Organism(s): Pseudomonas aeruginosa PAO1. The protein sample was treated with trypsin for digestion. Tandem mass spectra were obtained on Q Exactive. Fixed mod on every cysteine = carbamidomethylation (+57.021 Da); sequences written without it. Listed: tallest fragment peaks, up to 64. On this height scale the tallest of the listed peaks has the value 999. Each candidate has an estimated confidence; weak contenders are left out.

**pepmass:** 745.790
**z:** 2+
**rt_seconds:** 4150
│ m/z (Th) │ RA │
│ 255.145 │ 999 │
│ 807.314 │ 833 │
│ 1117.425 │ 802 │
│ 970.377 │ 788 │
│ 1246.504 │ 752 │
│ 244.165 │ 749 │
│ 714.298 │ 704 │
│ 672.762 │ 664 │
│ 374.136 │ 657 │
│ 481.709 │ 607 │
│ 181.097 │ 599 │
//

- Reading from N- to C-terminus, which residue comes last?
  That is lysine (K).

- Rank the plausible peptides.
  M(ox)PEFYECNCPK
How sure: almost certain, 99%
Competing matches: -

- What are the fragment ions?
  b2-CH4SO at 181.097, y2 at 244.165, b3 at 374.136, y6 at 807.314, y7 at 970.377, y8 at 1117.425, y9 at 1246.504

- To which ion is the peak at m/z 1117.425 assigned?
  mz=1117.425; ion=y8; description=the last 8 residues (FYECNCPK), charge 1+

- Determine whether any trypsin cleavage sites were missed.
  No.

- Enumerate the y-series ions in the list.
  y2, y6, y7, y8 and y9.